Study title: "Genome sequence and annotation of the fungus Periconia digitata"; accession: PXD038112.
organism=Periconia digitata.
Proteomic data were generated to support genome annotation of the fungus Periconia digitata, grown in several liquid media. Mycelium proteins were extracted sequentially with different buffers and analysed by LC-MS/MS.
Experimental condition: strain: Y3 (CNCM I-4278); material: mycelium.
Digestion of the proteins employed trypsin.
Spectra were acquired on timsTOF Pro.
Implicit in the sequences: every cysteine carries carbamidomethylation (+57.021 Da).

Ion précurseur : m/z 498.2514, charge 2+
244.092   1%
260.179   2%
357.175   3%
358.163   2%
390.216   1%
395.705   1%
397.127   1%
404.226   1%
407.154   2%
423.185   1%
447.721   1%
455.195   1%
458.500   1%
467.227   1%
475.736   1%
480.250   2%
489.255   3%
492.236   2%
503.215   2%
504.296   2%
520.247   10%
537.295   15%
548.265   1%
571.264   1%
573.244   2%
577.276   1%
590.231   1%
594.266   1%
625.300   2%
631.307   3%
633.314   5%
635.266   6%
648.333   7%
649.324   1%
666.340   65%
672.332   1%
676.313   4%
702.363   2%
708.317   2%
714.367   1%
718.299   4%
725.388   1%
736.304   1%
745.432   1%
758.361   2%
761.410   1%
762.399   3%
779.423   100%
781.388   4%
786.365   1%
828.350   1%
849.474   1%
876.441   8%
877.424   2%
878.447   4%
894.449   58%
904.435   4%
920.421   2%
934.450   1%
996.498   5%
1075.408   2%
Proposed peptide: TDLENYIK 0.99
Mods: none
Formula: C44H70N10O16
Calculated mass: 994.4971 Da
Explained intensity: 75%
Cleavages seen: 6 of 7
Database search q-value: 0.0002
Protein: mitochondrial processing peptidase (PDIGIT_LOCUS12868, A0A9W4UPE9)
Position in protein: 212-219
Precursor neutral mass: 994.488 Da
Order not shown by the fragments: I7-K8
Labelled peaks:
- 244.09: int. EN
- 357.18: int. LEN
- 390.22: y6^2
- 407.15: int. ENY
- 447.72: y7^2
- 537.30: y4
- 573.24: b5
- 648.33: y5-H2O
- 666.34: y5
- 708.32: a6
- 718.30: b6-H2O
- 736.30: b6
- 761.41: y6-H2O
- 762.40: y6-NH3
- 779.42: y6
- 876.44: y7-H2O
- 877.42: y7-NH3
- 894.45: y7